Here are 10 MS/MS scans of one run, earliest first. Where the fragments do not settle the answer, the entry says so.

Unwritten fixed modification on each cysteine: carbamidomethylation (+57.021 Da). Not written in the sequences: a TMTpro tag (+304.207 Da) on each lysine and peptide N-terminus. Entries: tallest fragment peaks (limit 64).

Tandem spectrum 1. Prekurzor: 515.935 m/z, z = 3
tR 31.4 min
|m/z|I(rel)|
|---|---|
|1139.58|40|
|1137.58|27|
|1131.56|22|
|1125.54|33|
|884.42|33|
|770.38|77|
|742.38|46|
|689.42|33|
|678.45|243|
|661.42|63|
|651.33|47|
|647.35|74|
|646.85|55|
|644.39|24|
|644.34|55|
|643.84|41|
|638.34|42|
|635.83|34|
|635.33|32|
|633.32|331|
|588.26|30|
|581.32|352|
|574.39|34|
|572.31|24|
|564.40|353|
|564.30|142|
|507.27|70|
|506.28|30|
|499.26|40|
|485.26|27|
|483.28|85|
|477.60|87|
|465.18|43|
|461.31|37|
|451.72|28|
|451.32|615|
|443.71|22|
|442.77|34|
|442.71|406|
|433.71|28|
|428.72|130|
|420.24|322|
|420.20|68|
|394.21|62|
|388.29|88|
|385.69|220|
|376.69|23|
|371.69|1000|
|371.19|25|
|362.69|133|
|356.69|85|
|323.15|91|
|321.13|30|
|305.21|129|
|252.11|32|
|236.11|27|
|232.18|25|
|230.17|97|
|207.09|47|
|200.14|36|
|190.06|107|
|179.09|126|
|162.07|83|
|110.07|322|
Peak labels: 110.07 [immonium H] | 252.11 [internal HN] | 305.21 [whole tag] | 385.69 [b5-H3PO4++] | 420.24 [b1+] | 442.71 [b6-H3PO4++] | 442.77 [y5-H3PO4++] | 451.32 [y1+] | 483.28 [parent-H3PO4+++] | 499.26 [b7-H3PO4++] | 507.27 [b2+] | 564.30 [b3+] | 564.40 [y2+] | 633.32 [b4-H3PO4+] | 661.42 [y3-NH3+] | 678.45 [y3+] | 770.38 [b5-H3PO4+] | 884.42 [b6-H3PO4+]
Peptide call: DSGS(ph)HNLK
Confidence: very high
Cleavages seen: 6 of 7
Species: Plasmodium falciparum
Observed mass: 1544.783 Da

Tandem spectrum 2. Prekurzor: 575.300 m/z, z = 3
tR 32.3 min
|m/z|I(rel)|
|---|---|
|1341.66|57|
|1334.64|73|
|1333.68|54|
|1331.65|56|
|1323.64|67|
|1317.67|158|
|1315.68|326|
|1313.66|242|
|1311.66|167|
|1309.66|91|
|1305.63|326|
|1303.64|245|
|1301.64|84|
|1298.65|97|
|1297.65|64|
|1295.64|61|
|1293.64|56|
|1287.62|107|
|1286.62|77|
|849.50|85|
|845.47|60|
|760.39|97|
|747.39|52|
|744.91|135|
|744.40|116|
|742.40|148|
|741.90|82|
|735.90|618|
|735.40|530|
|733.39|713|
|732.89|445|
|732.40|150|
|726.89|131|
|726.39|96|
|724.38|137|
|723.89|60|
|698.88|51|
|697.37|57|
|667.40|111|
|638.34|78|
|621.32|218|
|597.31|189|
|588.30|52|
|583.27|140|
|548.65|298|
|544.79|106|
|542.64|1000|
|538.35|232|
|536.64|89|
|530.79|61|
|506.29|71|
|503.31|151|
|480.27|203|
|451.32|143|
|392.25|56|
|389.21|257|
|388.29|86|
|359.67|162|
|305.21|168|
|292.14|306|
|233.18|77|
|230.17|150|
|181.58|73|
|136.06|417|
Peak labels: 305.21 [whole tag] | 389.21 [b4++] | 392.25 [b1+] | 451.32 [y1+] | 480.27 [b6-H3PO4++] | 503.31 [y6-H3PO4++] | 506.29 [b2+] | 538.35 [y2+] | 542.64 [parent-H3PO4+++] | 544.79 [b7-H3PO4++] | 588.30 [b8-H3PO4++] | 621.32 [b3+] | 667.40 [y3+] | 760.39 [b4-NH3+] | 849.50 [y5-H3PO4+]
Peptide call: SNDRLS(ph)ESK
Confidence: very high
Cleavages seen: 7 of 8
Species: Plasmodium falciparum
Observed mass: 1722.878 Da

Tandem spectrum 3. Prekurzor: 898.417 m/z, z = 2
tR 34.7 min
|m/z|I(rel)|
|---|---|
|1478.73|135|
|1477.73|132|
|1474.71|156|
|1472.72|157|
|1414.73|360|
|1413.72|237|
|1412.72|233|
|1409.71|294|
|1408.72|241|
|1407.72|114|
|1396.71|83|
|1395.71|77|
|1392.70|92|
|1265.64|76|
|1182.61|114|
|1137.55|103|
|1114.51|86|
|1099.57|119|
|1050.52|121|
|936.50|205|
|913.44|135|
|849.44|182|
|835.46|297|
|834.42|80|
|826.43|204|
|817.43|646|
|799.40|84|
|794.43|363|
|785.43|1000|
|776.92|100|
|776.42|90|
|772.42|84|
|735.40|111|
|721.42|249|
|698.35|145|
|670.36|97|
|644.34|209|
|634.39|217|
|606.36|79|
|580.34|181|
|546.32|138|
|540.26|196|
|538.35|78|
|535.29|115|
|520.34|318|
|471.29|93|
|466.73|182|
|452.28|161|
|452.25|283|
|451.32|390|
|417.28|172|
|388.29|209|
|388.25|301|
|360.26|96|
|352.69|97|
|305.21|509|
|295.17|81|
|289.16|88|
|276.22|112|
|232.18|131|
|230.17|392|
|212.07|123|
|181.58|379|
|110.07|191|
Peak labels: 305.21 [whole tag] | 451.32 [y1+] | 452.25 [b1+] | 520.34 [y2-H3PO4+] | 535.29 [b2-CH4SO+] | 634.39 [y3-H3PO4+] | 698.35 [b3-CH4SO+] | 721.42 [y4-H3PO4+] | 799.40 [b4-CH4SO+] | 835.46 [y5-H3PO4+] | 849.44 [parent-H3PO4++] | 913.44 [b5-CH4SO+] | 936.50 [y6-H3PO4+] | 1099.57 [y7-H3PO4+] | 1114.51 [b7-CH4SO+]
Peptide call: M(ox)M(ox)YTNSNS(ph)K
Confidence: moderate
Alternative assignments: M(ox)M(ox)YTNS(ph)NSK (very low)
These differ only in where the modification sits.
Species: Plasmodium falciparum
Observed mass: 1794.819 Da

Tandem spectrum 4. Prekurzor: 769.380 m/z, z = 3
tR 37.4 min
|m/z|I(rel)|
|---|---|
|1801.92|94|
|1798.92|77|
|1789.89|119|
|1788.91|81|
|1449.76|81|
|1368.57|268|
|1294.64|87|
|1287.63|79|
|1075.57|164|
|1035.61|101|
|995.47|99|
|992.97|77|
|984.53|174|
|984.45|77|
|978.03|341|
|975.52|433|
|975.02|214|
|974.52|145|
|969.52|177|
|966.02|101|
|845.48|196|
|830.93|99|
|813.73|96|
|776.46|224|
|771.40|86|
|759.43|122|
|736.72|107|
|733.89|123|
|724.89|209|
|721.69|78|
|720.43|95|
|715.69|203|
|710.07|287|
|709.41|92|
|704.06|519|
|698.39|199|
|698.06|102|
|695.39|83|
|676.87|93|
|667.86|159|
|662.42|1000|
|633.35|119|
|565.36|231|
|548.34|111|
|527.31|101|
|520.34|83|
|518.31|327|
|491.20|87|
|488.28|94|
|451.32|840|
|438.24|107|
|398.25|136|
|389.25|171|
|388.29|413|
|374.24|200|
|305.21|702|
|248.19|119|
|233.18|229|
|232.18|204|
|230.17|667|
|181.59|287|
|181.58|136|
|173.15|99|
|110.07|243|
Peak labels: 305.21 [whole tag] | 451.32 [y1+] | 488.28 [b2-H3PO4+] | 518.31 [b4-H3PO4++] | 548.34 [y2-NH3+] | 565.36 [y2+] | 633.35 [b6-H3PO4++] | 662.42 [y3+] | 736.72 [parent-H3PO4+++] | 759.43 [y4-NH3+] | 776.46 [y4+] | 845.48 [y5-H3PO4+] | 974.52 [y6-H3PO4+] | 1035.61 [b4-H3PO4+] | 1075.57 [y7-H3PO4+]
Peptide call: S(ph)NKDTES(ph)NPNK
Confidence: very high
Cleavages seen: 4 of 10
Species: Plasmodium falciparum
Observed mass: 2305.118 Da

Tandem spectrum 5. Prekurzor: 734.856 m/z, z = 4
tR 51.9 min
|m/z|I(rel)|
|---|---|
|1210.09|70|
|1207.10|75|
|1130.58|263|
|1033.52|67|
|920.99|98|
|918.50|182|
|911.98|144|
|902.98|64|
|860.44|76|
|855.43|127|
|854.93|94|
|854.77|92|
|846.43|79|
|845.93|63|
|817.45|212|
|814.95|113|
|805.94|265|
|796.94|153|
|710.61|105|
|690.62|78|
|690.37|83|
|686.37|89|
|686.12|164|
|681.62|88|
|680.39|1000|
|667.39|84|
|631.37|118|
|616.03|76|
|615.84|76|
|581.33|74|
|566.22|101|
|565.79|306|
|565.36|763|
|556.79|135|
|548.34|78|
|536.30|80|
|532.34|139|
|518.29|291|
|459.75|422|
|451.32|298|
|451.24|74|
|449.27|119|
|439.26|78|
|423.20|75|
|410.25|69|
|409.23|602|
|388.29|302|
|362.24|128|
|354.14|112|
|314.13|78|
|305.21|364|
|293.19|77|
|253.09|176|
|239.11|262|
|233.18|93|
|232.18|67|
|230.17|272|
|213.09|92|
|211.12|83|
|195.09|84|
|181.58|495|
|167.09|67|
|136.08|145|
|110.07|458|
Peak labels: 110.07 [immonium H] | 136.08 [immonium Y] | 211.12 [internal TH-CO] | 213.09 [internal PD] | 239.11 [internal TH] | 253.09 [internal HD] | 305.21 [whole tag] | 314.13 [internal PDT] | 354.14 [internal DTH] | 362.24 [b1+] | 409.23 [y4++] | 449.27 [b2+] | 451.24 [y5-NH3++] | 451.32 [y1+] | 459.75 [y5++] | 518.29 [b3-H3PO4+] | 532.34 [b5-H3PO4++] | 548.34 [y2-NH3+] | 556.79 [y7-H2O++] | 565.36 [y2+] | 565.79 [y7++] | 566.22 [internal PDTHD] | 581.33 [b5++] | 615.84 [b6-H3PO4++] | 631.37 [b4-H3PO4+] | 680.39 [y3+] | 817.45 [y4+] | 854.93 [b10-H3PO4++] | 855.43 [b10-H3PO4++ iso1] | 918.50 [y5+] | 1033.52 [y6+] | 1130.58 [y7+]
Peptide call: GSS(ph)IKS(ph)NSYNPDTHDNK
Confidence: moderate
Alternative assignments: GSS(ph)IKSNS(ph)YNPDTHDNK (very low)
These differ only in where the modification sits.
Species: Plasmodium falciparum
Observed mass: 2935.395 Da

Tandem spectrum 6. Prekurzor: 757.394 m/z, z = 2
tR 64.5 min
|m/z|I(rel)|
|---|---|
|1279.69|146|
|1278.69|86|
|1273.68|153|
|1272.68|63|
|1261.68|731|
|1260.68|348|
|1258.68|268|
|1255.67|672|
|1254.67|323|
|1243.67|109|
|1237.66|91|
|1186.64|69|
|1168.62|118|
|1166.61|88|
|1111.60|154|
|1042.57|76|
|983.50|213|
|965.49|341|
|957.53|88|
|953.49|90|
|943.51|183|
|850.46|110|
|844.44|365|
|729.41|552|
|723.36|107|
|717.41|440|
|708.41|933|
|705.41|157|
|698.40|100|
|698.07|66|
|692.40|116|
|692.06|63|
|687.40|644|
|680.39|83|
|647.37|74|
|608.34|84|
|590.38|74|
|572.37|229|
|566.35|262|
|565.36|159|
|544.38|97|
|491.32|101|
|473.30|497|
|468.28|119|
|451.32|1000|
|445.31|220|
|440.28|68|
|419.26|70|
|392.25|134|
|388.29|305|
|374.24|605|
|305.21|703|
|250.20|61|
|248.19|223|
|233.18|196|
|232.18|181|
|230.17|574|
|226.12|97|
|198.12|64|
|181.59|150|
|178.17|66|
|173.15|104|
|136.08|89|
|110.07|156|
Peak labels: 136.08 [immonium Y] | 305.21 [whole tag] | 451.32 [y1+] | 473.30 [b2-H3PO4+] | 566.35 [y2+] | 572.37 [b3-H3PO4+] | 687.40 [b4-H3PO4+] | 708.41 [parent-H3PO4++] | 729.41 [y3+] | 844.44 [y4+] | 850.46 [b5-H3PO4+] | 943.51 [y5+] | 965.49 [b6-H3PO4+] | 1042.57 [y6+]
Peptide call: S(ph)VVDYDK
Confidence: very high
Cleavages seen: 6 of 6
Species: Plasmodium falciparum
Observed mass: 1512.773 Da

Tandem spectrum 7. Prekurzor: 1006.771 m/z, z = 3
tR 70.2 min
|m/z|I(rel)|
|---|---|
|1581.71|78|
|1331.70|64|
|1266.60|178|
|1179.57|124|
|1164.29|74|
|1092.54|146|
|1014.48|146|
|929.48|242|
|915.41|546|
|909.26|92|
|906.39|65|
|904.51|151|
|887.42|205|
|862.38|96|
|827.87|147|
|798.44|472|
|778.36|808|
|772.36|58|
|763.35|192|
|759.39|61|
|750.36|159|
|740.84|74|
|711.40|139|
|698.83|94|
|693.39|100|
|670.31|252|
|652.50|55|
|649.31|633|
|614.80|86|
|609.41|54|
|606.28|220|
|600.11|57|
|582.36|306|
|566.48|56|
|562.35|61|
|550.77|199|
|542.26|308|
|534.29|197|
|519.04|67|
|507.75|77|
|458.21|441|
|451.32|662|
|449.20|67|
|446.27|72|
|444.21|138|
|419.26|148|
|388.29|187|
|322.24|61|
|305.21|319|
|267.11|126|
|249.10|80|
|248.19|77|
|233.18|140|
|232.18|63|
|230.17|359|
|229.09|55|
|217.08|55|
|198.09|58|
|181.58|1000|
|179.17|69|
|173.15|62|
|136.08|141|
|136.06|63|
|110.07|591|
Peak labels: 110.07 [immonium H] | 136.08 [immonium Y] | 217.08 [internal ES] | 249.10 [internal EH-H2O] | 267.11 [internal EH] | 305.21 [whole tag] | 419.26 [b1+] | 449.20 [b5-H2O++] | 451.32 [y1+] | 458.21 [b5++] | 507.75 [b6++] | 534.29 [b2+] | 542.26 [b7-H3PO4++] | 582.36 [y2+] | 606.28 [b8-H3PO4++] | 649.31 [b3+] | 670.31 [b9-H3PO4++] | 693.39 [y3-H2O+] | 698.83 [b10-H3PO4++] | 711.40 [y3+] | 750.36 [a4+] | 763.35 [b11-H3PO4++] | 778.36 [b4+] | 798.44 [y4+] | 827.87 [b12-H3PO4++] | 887.42 [a5+] | 915.41 [b5+] | 929.48 [y5+] | 1014.48 [b6+] | 1092.54 [y6+] | 1179.57 [y7+] | 1266.60 [y8+] | 1581.71 [y11+]
Peptide call: NDDEHVS(ph)QQGEESSYMSEMK
Confidence: very high
Cleavages seen: 15 of 19
Species: Plasmodium falciparum
Observed mass: 3017.291 Da

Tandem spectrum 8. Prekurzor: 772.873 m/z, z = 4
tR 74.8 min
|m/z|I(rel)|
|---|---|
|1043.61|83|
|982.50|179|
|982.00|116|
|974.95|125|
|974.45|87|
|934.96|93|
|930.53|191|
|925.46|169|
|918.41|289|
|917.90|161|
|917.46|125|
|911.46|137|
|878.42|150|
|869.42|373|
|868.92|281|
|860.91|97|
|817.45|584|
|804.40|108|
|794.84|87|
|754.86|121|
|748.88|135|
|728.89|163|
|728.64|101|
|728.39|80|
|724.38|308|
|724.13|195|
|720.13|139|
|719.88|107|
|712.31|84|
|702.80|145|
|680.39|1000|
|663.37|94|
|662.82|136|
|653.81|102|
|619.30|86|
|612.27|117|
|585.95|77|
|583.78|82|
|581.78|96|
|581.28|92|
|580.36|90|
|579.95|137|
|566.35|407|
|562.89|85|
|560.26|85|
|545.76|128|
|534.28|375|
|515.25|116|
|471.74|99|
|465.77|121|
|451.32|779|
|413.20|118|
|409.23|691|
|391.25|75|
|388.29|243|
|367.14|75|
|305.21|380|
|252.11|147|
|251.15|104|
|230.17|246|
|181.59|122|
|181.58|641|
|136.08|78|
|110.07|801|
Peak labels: 110.07 [immonium H] | 251.15 [internal LH] | 252.11 [internal HN] | 305.21 [whole tag] | 367.14 [internal HND] | 409.23 [y4++] | 413.20 [internal PSVE] | 451.32 [y1+] | 465.77 [y5++] | 534.28 [b2+] | 566.35 [y2+] | 663.37 [y3-NH3+] | 680.39 [y3+] | 817.45 [y4+] | 917.90 [b14-H3PO4++] | 918.41 [b14-H3PO4++ iso1] | 930.53 [y5+] | 974.45 [b15-H3PO4++] | 974.95 [b15-H3PO4++ iso1] | 1043.61 [y6+]
Peptide call: NDSRNSS(ph)HAS(ph)PSVELLLHNDK
Confidence: very low
Alternative assignments: NDSRNS(ph)SHAS(ph)PSVELLLHNDK (very low); NDSRNSSHAS(ph)PS(ph)VELLLHNDK (very low); NDSRNS(ph)S(ph)HASPSVELLLHNDK (very low)
These differ only in where the modification sits.
Observed mass: 3087.463 Da

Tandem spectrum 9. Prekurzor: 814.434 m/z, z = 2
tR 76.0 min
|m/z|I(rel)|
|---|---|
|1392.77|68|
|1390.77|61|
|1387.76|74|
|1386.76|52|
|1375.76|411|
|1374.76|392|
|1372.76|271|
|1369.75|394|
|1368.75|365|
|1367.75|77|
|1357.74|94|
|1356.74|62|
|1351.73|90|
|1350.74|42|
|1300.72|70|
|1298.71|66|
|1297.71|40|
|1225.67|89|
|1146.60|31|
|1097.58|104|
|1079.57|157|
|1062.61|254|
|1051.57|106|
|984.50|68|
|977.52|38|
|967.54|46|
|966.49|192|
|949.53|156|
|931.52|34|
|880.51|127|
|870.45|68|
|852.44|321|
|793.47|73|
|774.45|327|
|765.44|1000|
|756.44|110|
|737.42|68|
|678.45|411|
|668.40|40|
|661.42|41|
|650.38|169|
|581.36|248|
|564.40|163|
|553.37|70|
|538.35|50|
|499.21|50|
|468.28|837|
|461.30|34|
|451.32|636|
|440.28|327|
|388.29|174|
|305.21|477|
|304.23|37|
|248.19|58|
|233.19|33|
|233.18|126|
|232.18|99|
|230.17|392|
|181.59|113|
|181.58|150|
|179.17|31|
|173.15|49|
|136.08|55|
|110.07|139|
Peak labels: 136.08 [immonium Y] | 305.21 [whole tag] | 440.28 [a1+] | 451.32 [y1+] | 468.28 [b1+] | 553.37 [a2+] | 564.40 [y2+] | 581.36 [b2+] | 650.38 [b3-H3PO4+] | 661.42 [y3-NH3+] | 678.45 [y3+] | 737.42 [b4-H3PO4+] | 765.44 [parent-H3PO4++] | 793.47 [y4+] | 852.44 [b5-H3PO4+] | 880.51 [y5+] | 949.53 [y6-H3PO4+] | 966.49 [b6-H3PO4+] | 1062.61 [y7-H3PO4+] | 1079.57 [b7-H3PO4+]
Peptide call: YIS(ph)SDNLK
Confidence: high
Alternative assignments: YISS(ph)DNLK (very low)
These differ only in where the modification sits.
Cleavages seen: 7 of 7
Species: Plasmodium falciparum
Observed mass: 1626.853 Da

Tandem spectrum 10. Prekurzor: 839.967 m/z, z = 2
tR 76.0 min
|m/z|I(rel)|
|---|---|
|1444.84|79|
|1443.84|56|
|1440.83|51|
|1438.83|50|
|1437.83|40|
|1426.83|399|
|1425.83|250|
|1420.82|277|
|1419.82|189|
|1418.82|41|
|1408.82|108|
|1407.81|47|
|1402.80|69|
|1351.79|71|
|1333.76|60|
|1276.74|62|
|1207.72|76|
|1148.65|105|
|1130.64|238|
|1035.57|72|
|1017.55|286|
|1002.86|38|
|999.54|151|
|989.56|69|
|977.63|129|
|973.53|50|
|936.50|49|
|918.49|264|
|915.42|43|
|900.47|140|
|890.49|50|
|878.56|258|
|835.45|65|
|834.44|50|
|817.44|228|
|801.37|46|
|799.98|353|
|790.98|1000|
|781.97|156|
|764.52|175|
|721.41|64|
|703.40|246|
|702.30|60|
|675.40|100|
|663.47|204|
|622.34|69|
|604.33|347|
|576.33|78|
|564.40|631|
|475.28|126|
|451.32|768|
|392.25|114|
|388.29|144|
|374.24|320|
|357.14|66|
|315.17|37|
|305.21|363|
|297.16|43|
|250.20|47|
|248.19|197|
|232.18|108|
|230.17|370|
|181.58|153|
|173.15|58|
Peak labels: 297.16 [internal VNT-H2O] | 305.21 [whole tag] | 315.17 [internal VNT] | 451.32 [y1+] | 475.28 [b2-H3PO4+] | 564.40 [y2+] | 604.33 [b3-H3PO4+] | 663.47 [y3+] | 702.30 [b3+] | 703.40 [b4-H3PO4+] | 764.52 [y4+] | 790.98 [parent-H3PO4++] | 801.37 [b4+] | 817.44 [b5-H3PO4+] | 878.56 [y5+] | 915.42 [b5+] | 918.49 [b6-H3PO4+] | 977.63 [y6+] | 1017.55 [b7-H3PO4+] | 1130.64 [b8-H3PO4+] | 1207.72 [y8+]
Peptide call: S(ph)TEVNTVLK
Confidence: moderate
Alternative assignments: ST(ph)EVNTVLK (very low)
These differ only in where the modification sits.
Species: Plasmodium falciparum
Observed mass: 1677.919 Da

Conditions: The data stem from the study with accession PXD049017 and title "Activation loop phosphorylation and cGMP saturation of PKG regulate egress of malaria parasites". The biological source of the sample is Plasmodium falciparum 3D7. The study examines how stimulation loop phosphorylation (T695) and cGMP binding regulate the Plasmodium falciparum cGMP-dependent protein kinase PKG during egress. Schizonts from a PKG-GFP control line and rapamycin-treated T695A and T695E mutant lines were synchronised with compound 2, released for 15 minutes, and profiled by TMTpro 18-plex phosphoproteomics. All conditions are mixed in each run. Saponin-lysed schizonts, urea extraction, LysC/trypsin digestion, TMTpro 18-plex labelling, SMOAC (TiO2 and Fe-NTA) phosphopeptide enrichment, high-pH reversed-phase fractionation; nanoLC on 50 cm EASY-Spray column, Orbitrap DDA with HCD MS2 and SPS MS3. Recorded for this sample: strain: 3D7; material: schizonts; treatment: compound 2 for 2 h then washout for 15 min; extract: phosphopeptides (SMOAC TiO2 and Fe-NTA), high pH reversed-phase fraction; tmt mix: PKG-GFP control, pkg T695A and pkg T695E lines (rapamycin treated), 3 biological x 2 technical replicates; fraction: 4. The protease here was trypsin. Recorded with HCD fragmentation (instrument: Orbitrap Eclipse).